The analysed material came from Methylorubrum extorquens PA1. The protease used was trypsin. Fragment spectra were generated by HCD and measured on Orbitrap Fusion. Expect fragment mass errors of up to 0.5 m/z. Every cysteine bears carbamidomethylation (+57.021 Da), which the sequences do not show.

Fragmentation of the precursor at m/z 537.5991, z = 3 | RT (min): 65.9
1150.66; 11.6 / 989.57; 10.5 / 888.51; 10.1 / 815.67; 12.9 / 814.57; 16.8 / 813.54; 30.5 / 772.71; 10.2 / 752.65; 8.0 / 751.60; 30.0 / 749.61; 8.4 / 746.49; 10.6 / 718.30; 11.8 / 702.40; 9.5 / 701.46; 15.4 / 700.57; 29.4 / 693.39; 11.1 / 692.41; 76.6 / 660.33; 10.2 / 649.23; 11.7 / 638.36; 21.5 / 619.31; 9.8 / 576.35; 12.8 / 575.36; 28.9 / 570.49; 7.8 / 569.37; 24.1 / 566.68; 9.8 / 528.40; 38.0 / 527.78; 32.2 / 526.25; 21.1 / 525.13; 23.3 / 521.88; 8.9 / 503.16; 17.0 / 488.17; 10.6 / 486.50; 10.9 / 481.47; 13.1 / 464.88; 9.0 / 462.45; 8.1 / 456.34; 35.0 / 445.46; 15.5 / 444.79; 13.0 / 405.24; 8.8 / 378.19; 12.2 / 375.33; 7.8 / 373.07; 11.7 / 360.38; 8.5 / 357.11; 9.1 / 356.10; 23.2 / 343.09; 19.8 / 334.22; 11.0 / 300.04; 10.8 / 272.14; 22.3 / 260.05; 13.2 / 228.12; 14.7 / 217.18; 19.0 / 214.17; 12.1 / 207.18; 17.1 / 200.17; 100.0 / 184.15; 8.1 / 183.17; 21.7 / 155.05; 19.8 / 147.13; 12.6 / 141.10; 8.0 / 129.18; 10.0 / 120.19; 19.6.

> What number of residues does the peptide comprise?
Residues: 13.

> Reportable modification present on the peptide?
None.

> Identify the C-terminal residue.
That is lysine (K).

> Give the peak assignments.
y1 +K: 147.13
y3 +CA: 378.19
y4 +F: 525.13
y5 +L: 638.36
y6 +L: 751.60
y7 +H: 888.51
y7++: 444.79
y8 +T: 989.57
y9++ +C: 575.36
y10++ +F: 649.23
y11++ +S: 692.41
b2 +NI: 228.12
y1-H2O: 129.18
a2 or y2-H2O: 200.17
imm F: 120.19
y6 isotope: 752.65

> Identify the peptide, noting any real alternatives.
#1 NISFCTHLLFCAK (firm)

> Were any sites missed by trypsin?
It has none.

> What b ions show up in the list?
b2.

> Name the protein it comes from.
Phosphate-specific transport system accessory protein PhoU (BK022_04645, A0A1S1P8U5), residues 182 to 194 (shared; other genes: 1).